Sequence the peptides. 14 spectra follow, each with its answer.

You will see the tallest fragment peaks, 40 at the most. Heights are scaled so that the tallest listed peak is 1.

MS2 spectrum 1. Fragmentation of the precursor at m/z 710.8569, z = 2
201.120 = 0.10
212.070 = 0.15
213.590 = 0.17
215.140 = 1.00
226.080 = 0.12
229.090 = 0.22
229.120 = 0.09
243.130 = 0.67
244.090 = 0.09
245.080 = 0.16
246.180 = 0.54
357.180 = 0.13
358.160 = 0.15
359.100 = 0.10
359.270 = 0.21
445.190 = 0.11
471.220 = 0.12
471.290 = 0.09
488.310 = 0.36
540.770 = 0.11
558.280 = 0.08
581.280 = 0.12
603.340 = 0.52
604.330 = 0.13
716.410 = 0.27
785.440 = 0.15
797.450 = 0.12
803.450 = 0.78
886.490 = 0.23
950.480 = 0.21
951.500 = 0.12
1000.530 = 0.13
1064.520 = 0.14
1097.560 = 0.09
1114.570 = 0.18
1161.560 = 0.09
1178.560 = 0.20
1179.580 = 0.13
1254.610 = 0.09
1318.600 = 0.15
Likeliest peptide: LENNM(ox)SLDEIVK - confident
Chemical formula: C59H101N15O23S | Backbone bonds with an ion: 9 of 11 | Precursor neutral mass: 1419.699 Da | Order taken from the database: L1-E2, V11-K12
Explained peaks: 215.140 = a2 | 226.080 = internal EN-H2O | 243.130 = b2 | 244.090 = internal EN | 246.180 = y2 | 357.180 = b3 | 358.160 = internal LDE | 359.270 = y3 | 445.190 = internal SLDE | 471.220 = b4 | 471.290 = y4-NH3 | 488.310 = y4 | 581.280 = y10-NH3^2 | 603.340 = y5 | 716.410 = y6 | 785.440 = y7-H2O | 803.450 = y7 | 886.490 = y8-CH4SO | 950.480 = y8 | 1000.530 = y9-CH4SO | 1064.520 = y9 | 1114.570 = y10-CH4SO | 1161.560 = y10-NH3 | 1178.560 = y10

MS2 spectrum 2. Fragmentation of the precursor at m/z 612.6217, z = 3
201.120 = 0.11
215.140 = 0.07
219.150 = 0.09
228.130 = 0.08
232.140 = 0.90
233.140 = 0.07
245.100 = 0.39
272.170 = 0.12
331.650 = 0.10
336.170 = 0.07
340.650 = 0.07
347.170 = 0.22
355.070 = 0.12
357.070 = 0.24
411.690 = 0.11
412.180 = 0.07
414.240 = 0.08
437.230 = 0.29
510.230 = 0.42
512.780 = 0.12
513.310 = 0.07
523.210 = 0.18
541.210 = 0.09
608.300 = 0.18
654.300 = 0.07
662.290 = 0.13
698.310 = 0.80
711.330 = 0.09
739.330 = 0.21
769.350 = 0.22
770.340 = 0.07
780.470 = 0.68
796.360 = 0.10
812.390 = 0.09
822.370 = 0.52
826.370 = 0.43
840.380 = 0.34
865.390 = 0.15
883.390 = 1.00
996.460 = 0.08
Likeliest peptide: WIHGGGMTLGGASTYDGR - confident
Chemical formula: C79H118N24O25S | Backbone bonds with an ion: 11 of 17 | Precursor neutral mass: 1834.843 Da | Order taken from the database: W1-H3, S13-T14, G17-R18
Explained peaks: 215.140 = internal TL | 232.140 = y2 | 340.650 = y6-H2O^2 | 347.170 = y3 | 411.690 = b8-H2O^2 | 437.230 = b3 | 510.230 = y4 | 608.300 = b6 | 698.310 = y6 | 739.330 = b7 | 769.350 = y7 | 812.390 = a8 | 822.370 = b8-H2O | 826.370 = y8 | 840.380 = b8 | 865.390 = y9-H2O | 883.390 = y9

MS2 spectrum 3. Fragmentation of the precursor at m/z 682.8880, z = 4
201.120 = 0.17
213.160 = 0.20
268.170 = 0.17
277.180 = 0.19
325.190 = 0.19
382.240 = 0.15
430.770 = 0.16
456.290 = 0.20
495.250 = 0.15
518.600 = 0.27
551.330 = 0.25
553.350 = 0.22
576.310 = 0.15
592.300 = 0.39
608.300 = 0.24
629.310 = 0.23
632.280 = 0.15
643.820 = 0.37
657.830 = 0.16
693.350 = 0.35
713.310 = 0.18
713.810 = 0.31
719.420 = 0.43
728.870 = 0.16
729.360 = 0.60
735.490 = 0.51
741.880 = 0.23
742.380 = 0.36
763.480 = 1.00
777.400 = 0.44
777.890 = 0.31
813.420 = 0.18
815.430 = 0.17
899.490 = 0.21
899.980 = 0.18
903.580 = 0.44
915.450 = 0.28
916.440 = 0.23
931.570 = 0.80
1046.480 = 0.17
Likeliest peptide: LVSRPPLPAPAVGIGTVHQQQHEAIL - fairly confident
Chemical formula: C123H202N36O34 | Backbone bonds with an ion: 7 of 25 | Precursor neutral mass: 2727.523 Da | Order taken from the database: L1-V2, S3-R4, P6-L7, P10-A11, V12-L26
Explained peaks: 213.160 = b2 | 268.170 = b5-H2O^2 | 277.180 = b5^2 | 382.240 = b7^2 | 430.770 = b8^2 | 456.290 = b4 | 553.350 = b5 | 643.820 = y11-NH3^2 | 693.350 = y6-NH3 | 728.870 = y13-NH3^2 | 735.490 = a7 | 763.480 = b7 | 815.430 = y15^2 | 899.490 = y17^2 | 903.580 = a9 | 931.570 = b9

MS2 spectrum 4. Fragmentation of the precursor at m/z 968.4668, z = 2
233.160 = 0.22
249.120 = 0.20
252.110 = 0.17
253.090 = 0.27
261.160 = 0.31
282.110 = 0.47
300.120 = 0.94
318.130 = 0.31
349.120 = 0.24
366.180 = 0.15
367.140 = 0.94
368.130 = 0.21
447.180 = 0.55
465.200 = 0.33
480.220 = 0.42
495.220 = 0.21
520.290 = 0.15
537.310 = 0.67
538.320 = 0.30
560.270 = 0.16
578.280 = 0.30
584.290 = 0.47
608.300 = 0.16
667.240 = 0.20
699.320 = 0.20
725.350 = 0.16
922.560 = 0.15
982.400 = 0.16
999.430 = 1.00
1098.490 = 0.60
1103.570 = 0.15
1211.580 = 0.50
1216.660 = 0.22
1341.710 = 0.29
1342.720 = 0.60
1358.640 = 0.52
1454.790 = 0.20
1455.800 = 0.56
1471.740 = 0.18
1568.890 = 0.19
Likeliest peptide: DTTFLFLVGQDDHNWK - confident
Chemical formula: C89H126N22O27 | Backbone bonds with an ion: 8 of 15 | Precursor neutral mass: 1934.919 Da | Order taken from the database: D1-T3, G9-D11, H13-K16
Explained peaks: 252.110 = internal HN | 261.160 = internal FL | 300.120 = b3-H2O | 318.130 = b3 | 447.180 = b4-H2O | 465.200 = b4 | 560.270 = b5-H2O | 578.280 = b5 | 584.290 = y4 | 699.320 = y5 | 725.350 = b6 | 982.400 = y8-NH3 | 999.430 = y8 | 1098.490 = y9 | 1211.580 = y10 | 1358.640 = y11 | 1471.740 = y12

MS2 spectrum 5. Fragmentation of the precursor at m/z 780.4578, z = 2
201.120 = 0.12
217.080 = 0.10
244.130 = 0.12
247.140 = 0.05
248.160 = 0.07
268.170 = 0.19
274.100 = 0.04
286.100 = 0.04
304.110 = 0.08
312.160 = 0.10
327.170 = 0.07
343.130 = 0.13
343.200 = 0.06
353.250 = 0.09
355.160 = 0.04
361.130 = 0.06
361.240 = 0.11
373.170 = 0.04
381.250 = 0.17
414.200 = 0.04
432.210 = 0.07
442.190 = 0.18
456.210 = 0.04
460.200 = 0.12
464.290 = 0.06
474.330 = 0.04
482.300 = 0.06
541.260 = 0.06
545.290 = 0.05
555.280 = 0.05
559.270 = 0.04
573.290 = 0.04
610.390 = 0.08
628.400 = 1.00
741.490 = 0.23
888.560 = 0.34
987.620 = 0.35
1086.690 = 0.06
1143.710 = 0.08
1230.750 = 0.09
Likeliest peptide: ISESGVVFLPGLLTK - confident
Chemical formula: C73H122N16O21 | Backbone bonds with an ion: 11 of 14 | Precursor neutral mass: 1558.901 Da | Order taken from the database: I1-S2, P10-G11, T14-K15
Explained peaks: 201.120 = b2 | 217.080 = internal SE | 244.130 = internal SGV | 248.160 = y2 | 312.160 = b3-H2O | 361.240 = y3 | 373.170 = internal ESGV | 381.250 = internal LPGL | 456.210 = b5-H2O | 474.330 = y4 | 482.300 = internal PGLLT | 545.290 = a6 | 555.280 = b6-H2O | 573.290 = b6 | 610.390 = y6-H2O | 628.400 = y6 | 741.490 = y7 | 888.560 = y8 | 987.620 = y9 | 1086.690 = y10 | 1143.710 = y11 | 1230.750 = y12

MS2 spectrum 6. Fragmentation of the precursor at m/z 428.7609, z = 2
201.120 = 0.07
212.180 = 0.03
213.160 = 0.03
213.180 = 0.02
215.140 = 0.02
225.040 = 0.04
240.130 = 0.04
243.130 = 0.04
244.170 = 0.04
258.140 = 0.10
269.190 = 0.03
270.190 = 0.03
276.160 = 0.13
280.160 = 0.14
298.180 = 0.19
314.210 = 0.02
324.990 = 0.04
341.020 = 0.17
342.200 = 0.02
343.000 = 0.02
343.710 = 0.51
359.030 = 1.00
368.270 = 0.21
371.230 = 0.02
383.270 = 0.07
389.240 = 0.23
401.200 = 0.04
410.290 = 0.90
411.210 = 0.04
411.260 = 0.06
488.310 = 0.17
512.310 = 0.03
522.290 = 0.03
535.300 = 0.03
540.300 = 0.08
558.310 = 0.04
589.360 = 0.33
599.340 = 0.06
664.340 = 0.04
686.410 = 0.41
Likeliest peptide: GLPTVLEK - confident
Chemical formula: C39H69N9O12 | Backbone bonds with an ion: 5 of 7 | Precursor neutral mass: 855.507 Da | Order taken from the database: G1-L2, E7-K8
Explained peaks: 276.160 = y2 | 298.180 = internal PTV | 314.210 = internal TVL | 343.710 = y6^2 | 371.230 = y3-H2O | 389.240 = y3 | 411.260 = internal LPTV | 488.310 = y4 | 589.360 = y5 | 686.410 = y6

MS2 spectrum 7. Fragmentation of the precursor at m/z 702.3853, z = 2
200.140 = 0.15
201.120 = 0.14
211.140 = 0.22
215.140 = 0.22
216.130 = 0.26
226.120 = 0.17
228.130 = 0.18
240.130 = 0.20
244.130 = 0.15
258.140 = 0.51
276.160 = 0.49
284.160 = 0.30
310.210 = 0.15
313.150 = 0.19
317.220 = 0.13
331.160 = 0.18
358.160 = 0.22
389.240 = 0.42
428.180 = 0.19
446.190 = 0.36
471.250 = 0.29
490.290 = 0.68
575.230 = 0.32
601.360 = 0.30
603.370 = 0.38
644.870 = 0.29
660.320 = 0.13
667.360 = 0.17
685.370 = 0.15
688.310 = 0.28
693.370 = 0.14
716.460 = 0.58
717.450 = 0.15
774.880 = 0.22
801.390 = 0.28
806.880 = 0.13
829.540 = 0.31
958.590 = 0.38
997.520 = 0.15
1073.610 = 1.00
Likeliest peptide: DSKDEILLTLEK - confident
Chemical formula: C61H106N14O23 | Backbone bonds with an ion: 10 of 11 | Precursor neutral mass: 1402.756 Da | Order taken from the database: E11-K12
Explained peaks: 215.140 = internal LT | 244.130 = internal KD | 258.140 = y2-H2O | 276.160 = y2 | 313.150 = b3-H2O | 331.160 = b3 | 358.160 = internal DEI | 389.240 = y3 | 428.180 = b4-H2O | 446.190 = b4 | 490.290 = y4 | 575.230 = b5 | 601.360 = y10^2 | 603.370 = y5 | 644.870 = y11^2 | 660.320 = a6 | 688.310 = b6 | 693.370 = parent-H2O^2 | 716.460 = y6 | 801.390 = b7 | 829.540 = y7 | 958.590 = y8 | 997.520 = b9-H2O | 1073.610 = y9

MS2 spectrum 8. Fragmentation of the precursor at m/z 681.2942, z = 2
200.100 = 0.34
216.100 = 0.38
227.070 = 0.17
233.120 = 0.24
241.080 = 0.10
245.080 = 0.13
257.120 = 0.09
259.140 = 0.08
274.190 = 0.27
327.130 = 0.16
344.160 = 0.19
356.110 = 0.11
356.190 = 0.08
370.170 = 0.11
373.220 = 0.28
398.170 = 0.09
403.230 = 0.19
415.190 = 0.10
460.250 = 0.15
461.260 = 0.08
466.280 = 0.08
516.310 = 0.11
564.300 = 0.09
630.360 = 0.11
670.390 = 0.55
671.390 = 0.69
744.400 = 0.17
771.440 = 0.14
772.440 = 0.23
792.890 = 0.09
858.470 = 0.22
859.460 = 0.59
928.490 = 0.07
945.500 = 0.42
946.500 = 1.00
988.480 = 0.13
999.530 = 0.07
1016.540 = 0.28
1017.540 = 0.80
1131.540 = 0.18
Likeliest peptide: EDEEDNNLEVR - fairly confident
Chemical formula: C53H84N16O26 | Backbone bonds with an ion: 7 of 10 | Precursor neutral mass: 1360.574 Da | Order taken from the database: E1-D2, E4-D5, V10-R11
Explained peaks: 227.070 = b2-H2O | 245.080 = b2 | 274.190 = y2 | 356.110 = b3-H2O | 403.230 = y3 | 516.310 = y4 | 630.360 = y5 | 744.400 = y6 | 988.480 = y8

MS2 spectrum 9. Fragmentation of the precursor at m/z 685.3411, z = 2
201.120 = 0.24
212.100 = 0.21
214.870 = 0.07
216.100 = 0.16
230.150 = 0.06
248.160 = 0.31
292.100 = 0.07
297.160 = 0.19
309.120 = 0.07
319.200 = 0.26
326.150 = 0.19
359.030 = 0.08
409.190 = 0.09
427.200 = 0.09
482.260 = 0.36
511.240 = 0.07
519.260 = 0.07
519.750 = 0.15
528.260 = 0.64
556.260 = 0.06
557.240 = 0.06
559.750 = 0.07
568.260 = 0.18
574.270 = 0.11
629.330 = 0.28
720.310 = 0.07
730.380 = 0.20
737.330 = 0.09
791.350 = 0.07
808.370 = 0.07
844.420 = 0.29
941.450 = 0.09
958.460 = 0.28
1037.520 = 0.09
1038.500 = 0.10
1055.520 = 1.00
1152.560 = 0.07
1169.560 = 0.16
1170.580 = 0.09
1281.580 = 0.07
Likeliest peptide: VTNPNNTFYATK - confident
Chemical formula: C61H92N16O20 | Backbone bonds with an ion: 9 of 11 | Precursor neutral mass: 1368.668 Da | Order taken from the database: V1-T2, T11-K12
Explained peaks: 201.120 = b2 | 216.100 = internal TN | 230.150 = y2-H2O | 248.160 = y2 | 297.160 = b3-H2O | 319.200 = y3 | 482.260 = y4 | 519.260 = y9-H2O^2 | 519.750 = y9-NH3^2 | 528.260 = y9^2 | 629.330 = y5 | 730.380 = y6 | 737.330 = internal PNNTFY | 844.420 = y7 | 941.450 = y8-NH3 | 958.460 = y8 | 1037.520 = y9-H2O | 1038.500 = y9-NH3 | 1055.520 = y9 | 1169.560 = y10

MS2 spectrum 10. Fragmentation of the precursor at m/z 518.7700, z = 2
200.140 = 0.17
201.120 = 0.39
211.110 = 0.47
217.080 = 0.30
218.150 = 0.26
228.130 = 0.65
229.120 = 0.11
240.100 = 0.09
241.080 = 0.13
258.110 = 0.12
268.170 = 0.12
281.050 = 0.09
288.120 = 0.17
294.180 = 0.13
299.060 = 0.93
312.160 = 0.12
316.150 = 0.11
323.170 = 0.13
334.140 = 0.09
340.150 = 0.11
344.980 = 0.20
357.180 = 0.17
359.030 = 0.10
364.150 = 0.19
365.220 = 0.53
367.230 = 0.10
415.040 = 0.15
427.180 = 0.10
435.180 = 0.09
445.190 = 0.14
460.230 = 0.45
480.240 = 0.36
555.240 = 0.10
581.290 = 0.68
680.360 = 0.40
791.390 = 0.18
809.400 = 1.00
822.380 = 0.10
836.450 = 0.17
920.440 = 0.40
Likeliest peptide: VQEVTDFAK - confident
Chemical formula: C46H73N11O16 | Backbone bonds with an ion: 6 of 8 | Precursor neutral mass: 1035.525 Da | Order taken from the database: V1-Q2, A8-K9
Explained peaks: 200.140 = a2 | 201.120 = y2-NH3 | 211.110 = b2-NH3 | 217.080 = internal TD | 218.150 = y2 | 228.130 = b2 | 258.110 = internal QE | 316.150 = internal VTD | 334.140 = internal DFA | 340.150 = b3-NH3 | 357.180 = b3 | 364.150 = internal TDF | 365.220 = y3 | 445.190 = internal EVTD | 460.230 = y8-H2O^2 | 480.240 = y4 | 581.290 = y5 | 680.360 = y6 | 791.390 = y7-H2O | 809.400 = y7 | 920.440 = y8-NH3

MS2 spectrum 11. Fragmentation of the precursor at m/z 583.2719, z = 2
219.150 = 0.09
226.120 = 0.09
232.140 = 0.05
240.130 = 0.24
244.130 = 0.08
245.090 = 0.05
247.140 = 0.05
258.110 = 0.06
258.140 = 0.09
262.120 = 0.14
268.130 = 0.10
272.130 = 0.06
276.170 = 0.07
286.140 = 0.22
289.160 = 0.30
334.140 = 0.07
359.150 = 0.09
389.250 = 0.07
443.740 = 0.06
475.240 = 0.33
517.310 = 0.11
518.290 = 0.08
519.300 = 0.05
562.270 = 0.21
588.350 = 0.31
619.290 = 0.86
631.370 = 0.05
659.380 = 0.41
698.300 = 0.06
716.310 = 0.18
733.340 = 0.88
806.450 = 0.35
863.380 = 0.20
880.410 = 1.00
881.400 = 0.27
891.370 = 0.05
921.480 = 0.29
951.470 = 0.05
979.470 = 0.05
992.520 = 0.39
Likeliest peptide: EGVFNGSWGGR - confident
Chemical formula: C51H72N16O16 | Backbone bonds with an ion: 8 of 10 | Precursor neutral mass: 1164.529 Da | Order taken from the database: E1-G2, G10-R11
Explained peaks: 232.140 = y2 | 258.140 = a3 | 262.120 = internal FN | 268.130 = b3-H2O | 272.130 = y3-NH3 | 286.140 = b3 | 289.160 = y3 | 475.240 = y4 | 562.270 = y5 | 619.290 = y6 | 716.310 = y7-NH3 | 733.340 = y7 | 863.380 = y8-NH3 | 880.410 = y8 | 979.470 = y9

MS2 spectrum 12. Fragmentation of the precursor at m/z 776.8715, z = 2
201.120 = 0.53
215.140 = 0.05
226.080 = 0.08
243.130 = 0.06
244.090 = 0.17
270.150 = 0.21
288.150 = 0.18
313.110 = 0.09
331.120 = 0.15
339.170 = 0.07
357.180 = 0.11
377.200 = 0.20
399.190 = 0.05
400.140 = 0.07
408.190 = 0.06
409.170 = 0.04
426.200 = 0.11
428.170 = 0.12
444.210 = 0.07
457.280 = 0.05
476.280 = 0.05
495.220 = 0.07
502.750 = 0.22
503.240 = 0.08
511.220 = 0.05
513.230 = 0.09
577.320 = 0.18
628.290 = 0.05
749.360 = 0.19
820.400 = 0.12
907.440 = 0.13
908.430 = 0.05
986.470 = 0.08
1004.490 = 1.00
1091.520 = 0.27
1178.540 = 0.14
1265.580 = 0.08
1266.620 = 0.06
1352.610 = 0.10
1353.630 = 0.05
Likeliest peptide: SLSSSSPSAGDTVTEK - confident
Chemical formula: C62H105N17O29 | Backbone bonds with an ion: 11 of 15 | Precursor neutral mass: 1551.728 Da | Order taken from the database: S1-L2, G10-D11, T14-K16
Explained peaks: 201.120 = b2 | 244.090 = internal AGD | 270.150 = b3-H2O | 288.150 = b3 | 357.180 = b4-H2O | 377.200 = y3 | 444.210 = b5-H2O | 476.280 = y4 | 502.750 = y10^2 | 577.320 = y5 | 628.290 = b7-H2O | 749.360 = y7 | 820.400 = y8 | 907.440 = y9 | 986.470 = y10-H2O | 1004.490 = y10 | 1091.520 = y11 | 1178.540 = y12 | 1265.580 = y13 | 1352.610 = y14

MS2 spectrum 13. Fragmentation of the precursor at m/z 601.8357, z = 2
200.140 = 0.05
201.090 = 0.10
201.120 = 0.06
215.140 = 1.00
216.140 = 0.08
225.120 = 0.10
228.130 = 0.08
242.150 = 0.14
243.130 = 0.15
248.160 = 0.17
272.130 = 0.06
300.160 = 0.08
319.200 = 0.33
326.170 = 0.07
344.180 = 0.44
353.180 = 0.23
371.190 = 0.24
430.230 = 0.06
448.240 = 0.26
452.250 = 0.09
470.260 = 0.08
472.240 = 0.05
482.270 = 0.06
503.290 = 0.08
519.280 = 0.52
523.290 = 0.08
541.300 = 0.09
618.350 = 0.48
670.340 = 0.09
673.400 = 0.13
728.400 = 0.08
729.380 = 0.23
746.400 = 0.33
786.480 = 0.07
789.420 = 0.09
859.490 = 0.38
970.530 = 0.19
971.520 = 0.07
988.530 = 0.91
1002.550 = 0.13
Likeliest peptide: TIELQVAEATK - confident
Chemical formula: C52H91N13O19 | Backbone bonds with an ion: 8 of 10 | Precursor neutral mass: 1201.657 Da | Order taken from the database: T1-I2, T10-K11
Explained peaks: 215.140 = b2 | 242.150 = internal LQ | 248.160 = y2 | 319.200 = y3 | 326.170 = b3-H2O | 344.180 = b3 | 353.180 = internal ELQ-H2O | 371.190 = internal ELQ | 430.230 = y4-H2O | 448.240 = y4 | 470.260 = internal ELQV | 519.280 = y5 | 618.350 = y6 | 728.400 = y7-H2O | 729.380 = y7-NH3 | 746.400 = y7 | 859.490 = y8 | 970.530 = y9-H2O | 971.520 = y9-NH3 | 988.530 = y9

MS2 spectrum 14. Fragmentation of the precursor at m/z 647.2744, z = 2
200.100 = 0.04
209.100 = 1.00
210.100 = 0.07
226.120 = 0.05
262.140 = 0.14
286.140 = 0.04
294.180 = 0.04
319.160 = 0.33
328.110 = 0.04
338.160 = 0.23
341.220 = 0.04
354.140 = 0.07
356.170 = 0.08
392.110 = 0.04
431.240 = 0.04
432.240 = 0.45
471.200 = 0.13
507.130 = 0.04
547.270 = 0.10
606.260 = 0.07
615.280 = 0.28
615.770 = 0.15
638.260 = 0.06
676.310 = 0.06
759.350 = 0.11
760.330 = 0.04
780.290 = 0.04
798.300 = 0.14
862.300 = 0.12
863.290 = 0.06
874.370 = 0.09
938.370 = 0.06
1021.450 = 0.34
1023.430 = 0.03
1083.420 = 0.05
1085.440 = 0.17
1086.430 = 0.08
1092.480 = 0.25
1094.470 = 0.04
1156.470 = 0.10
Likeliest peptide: HAFDM(ox)EDLGDK - confident
Chemical formula: C54H80N14O21S | Backbone bonds with an ion: 9 of 10 | Precursor neutral mass: 1292.534 Da | Order taken from the database: D10-K11
Explained peaks: 209.100 = b2 | 262.140 = y2 | 286.140 = internal DLG | 319.160 = y3 | 338.160 = b3-H2O | 356.170 = b3 | 392.110 = internal DM(ox)E | 432.240 = y4 | 471.200 = b4 | 547.270 = y5 | 638.260 = parent-H2O^2 | 676.310 = y6 | 759.350 = y7-CH4SO | 798.300 = b7-CH4SO | 862.300 = b7 | 874.370 = y8-CH4SO | 938.370 = y8 | 1085.440 = y9 | 1092.480 = y10-CH4SO | 1156.470 = y10

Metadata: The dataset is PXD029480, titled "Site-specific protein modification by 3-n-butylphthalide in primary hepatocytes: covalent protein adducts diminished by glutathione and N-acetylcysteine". The analysed material came from Rattus norvegicus. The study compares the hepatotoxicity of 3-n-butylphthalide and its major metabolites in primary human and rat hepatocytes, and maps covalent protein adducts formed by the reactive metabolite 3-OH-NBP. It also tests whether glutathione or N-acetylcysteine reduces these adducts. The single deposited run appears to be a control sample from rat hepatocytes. Digest: trypsin. Acquired on Q Exactive HF-X.